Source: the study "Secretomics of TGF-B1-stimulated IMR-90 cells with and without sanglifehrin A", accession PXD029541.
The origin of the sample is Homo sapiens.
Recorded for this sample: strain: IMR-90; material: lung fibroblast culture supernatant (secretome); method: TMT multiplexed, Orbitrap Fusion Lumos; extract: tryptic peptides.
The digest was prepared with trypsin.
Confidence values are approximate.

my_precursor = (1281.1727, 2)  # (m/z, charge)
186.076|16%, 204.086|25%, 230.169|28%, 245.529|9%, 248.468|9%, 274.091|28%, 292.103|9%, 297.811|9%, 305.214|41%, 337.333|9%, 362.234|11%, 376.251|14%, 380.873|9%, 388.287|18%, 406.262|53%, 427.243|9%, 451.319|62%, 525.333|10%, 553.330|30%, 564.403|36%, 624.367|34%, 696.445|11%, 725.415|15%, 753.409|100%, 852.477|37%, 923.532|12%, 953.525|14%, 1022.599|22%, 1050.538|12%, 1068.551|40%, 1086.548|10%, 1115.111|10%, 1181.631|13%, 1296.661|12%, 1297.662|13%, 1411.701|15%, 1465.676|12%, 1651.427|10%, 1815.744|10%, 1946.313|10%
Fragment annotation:
intact tag	305.21
b1	406.26
y1	451.32
a2	525.33
b2	553.33
y2	564.40
b3	624.37
a4	725.42
b4	753.41
b5	852.48
y5	923.53
b6	953.53
y6	1022.60
b7-H2O	1050.54
b7	1068.55
b8	1181.63
b9	1296.66
b9 13C	1297.66
Putative peptide: [TMTpro]-TFAEVTDLDNEVNNMLK[TMTpro] - 0.99
Modified residues: a TMTpro tag on the N-terminus and a TMTpro tag on K17
Intensity explained: 66%
Bond coverage: 13 of 16
From protein: Laminin subunit gamma-1 (LAMC1, P11047)
Protein positions: 1450-1466
Organism: Homo sapiens
Precursor neutral mass: 2560.331 Da